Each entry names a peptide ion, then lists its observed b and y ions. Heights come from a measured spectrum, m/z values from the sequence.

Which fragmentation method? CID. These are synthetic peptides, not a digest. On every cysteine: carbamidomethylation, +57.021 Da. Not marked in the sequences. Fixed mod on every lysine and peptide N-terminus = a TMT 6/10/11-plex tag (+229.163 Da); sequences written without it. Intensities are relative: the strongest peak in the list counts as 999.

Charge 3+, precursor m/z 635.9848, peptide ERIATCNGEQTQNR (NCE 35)
258.161: 125 <b2^2>
289.162: 125 <y2>
314.703: 125 <b3^2>
323.667: 71 <y5^2>
359.213: 196 <b1>
400.745: 143 <b5^2>
417.220: 196 <y3>
473.720: 89 <y8^2>
480.760: 178 <b6^2>
515.314: 107 <b2>
518.268: 482 <y4>
537.782: 731 <b7^2>
553.736: 71 <y9^2>
566.293: 714 <b8^2>
604.260: 285 <y10^2>
628.398: 143 <b3>
639.778: 54 <y11^2>
646.327: 571 <y5>
694.843: 803 <b10^2>
696.320: 89 <y12^2>
699.435: 89 <b4>
745.367: 482 <b11^2>
774.371: 214 <y13^2>
775.369: 196 <y6>
800.483: 250 <b5>
809.396: 624 <b12^2>
832.391: 464 <y7>
866.418: 999 <b13^2>
946.434: 214 <y8>
960.513: 18 <b6>
1106.464: 107 <y9>
1207.512: 36 <y10>
1260.620: 36 <b9>
1278.549: 54 <y11>
1391.633: 36 <y12>

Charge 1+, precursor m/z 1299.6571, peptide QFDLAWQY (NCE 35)
505.297: 70 <b2>
620.324: 799 <b3>
733.408: 460 <b4>
804.445: 999 <b5>
990.525: 649 <b6>
1118.583: 889 <b7>

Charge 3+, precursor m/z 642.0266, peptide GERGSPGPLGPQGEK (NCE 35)
287.192: 89 <b1>
315.182: 36 <b4^2>
345.703: 18 <y4^2>
358.698: 107 <b5^2>
376.276: 482 <y1>
394.229: 482 <y5^2>
407.224: 18 <b6^2>
416.234: 107 <b2>
422.740: 143 <y6^2>
435.735: 178 <b7^2>
484.262: 268 <b8^2>
505.318: 196 <y2>
527.808: 196 <y8^2>
540.804: 500 <b9^2>
556.319: 36 <y9^2>
562.340: 999 <y3>
569.314: 981 <b10^2>
572.335: 54 <b3>
604.845: 392 <y10^2>
617.841: 143 <b11^2>
629.357: 89 <b4>
681.870: 375 <b12^2>
690.398: 196 <y4>
710.381: 178 <b13^2>
716.389: 125 <b5>
754.923: 143 <y13^2>
774.902: 428 <b14^2>
787.451: 589 <y5>
819.444: 36 <y14^2>
844.473: 535 <y6>
870.463: 161 <b7>
957.557: 89 <y7>
967.516: 18 <b8>
1054.609: 71 <y8>
1080.600: 250 <b9>
1111.631: 36 <y9>
1137.621: 285 <b10>
1208.684: 71 <y10>
1352.737: 36 <y12>